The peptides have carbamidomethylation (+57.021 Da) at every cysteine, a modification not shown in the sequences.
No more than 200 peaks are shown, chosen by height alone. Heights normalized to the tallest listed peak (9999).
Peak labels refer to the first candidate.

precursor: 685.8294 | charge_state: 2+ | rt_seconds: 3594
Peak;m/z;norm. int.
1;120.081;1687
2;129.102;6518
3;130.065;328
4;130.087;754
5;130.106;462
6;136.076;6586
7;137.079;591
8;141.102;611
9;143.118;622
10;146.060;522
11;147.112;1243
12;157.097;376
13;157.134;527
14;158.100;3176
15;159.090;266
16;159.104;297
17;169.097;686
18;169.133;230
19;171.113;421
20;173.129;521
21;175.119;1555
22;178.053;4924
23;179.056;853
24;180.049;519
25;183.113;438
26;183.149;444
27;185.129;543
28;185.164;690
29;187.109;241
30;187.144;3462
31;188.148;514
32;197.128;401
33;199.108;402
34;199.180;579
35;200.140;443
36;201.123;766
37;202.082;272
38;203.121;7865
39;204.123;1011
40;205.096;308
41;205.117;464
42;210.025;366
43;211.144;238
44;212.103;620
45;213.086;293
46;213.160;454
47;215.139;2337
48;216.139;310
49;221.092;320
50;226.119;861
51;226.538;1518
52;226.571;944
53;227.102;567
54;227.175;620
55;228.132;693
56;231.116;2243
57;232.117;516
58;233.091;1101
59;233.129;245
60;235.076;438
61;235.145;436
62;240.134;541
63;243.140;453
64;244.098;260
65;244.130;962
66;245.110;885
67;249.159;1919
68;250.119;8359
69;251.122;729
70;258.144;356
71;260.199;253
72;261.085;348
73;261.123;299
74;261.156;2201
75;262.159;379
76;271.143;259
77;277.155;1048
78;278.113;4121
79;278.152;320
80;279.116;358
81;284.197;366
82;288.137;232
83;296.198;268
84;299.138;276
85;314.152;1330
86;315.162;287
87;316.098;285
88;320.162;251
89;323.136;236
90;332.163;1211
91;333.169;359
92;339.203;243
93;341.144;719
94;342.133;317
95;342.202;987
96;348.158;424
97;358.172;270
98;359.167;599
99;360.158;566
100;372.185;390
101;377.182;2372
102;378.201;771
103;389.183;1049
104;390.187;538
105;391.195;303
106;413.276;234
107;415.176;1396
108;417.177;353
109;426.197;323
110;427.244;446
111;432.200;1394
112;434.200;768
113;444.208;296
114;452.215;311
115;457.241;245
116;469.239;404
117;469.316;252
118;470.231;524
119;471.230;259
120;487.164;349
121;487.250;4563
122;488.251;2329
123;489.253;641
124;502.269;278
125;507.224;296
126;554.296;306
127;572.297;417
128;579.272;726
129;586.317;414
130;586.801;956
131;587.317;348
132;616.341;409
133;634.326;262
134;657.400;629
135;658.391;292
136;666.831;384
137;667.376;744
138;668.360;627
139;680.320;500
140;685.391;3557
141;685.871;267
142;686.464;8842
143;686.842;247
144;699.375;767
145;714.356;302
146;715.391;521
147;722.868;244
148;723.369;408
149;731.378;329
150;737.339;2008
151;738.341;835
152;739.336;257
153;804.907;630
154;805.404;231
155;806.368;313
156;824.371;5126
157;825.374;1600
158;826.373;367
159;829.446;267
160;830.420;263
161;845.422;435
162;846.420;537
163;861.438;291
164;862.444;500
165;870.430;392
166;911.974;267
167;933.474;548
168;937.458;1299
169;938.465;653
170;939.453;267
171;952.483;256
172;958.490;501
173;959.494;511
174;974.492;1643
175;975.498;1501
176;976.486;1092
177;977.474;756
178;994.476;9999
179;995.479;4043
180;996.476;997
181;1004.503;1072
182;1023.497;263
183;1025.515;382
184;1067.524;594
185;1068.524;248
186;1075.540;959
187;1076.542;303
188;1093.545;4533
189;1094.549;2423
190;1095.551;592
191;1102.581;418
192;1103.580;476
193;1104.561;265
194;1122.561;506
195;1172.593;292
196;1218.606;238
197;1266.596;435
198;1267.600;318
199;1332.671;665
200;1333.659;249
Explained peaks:
175.12	y1
432.20	y3
579.27	y4
680.32	y5
737.34	y6
824.37	y7
937.46	y8
994.48	y9
1093.55	y10
278.11	b2
377.18	b3
434.20	b4
939.45	b9
415.18	y3-NH3
806.37	y7-H2O
1075.54	y10-H2O
261.09	b2-NH3
359.17	b3-H2O
360.16	b3-NH3
417.18	b4-NH3
250.12	a2
240.13	internal-GLS-H2O
258.14	internal-GLS
320.16	internal-YVG
120.08	immonium F
136.08	immonium Y
137.08	immonium Y M+1
251.12	a2 M+1
279.12	b2 M+1
738.34	y6 M+1
825.37	y7 M+1
826.37	y7 M+2
938.47	y8 M+1
995.48	y9 M+1
996.48	y9 M+2
1076.54	y10-H2O M+1
1094.55	y10 M+1
1095.55	y10 M+2
Proposed sequence: NYVGLSGTFPCR
P(correct): 99%
Formula: C60H91N17O18S
Theoretical neutral mass: 1369.6449 Da
Explained intensity: 35%
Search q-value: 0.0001
Order not shown by the fragments: N1-Y2, P10-C11
Looks chimeric with: MVTIYINDKPYQVPENK, 3+, precursor 684.69. Ions: y1 147.11, b2 231.12, y2 261.16, b3 332.16, y4 487.25, y5 586.32, y8 974.49, y9 1102.58

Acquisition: Biological source: Fervidobacterium pennivorans DSM 9078. Sample conditions: strain: DSM 9078; genome: CP003260. The proteins had been digested by trypsin. Spectra from Orbitrap Exploris 480.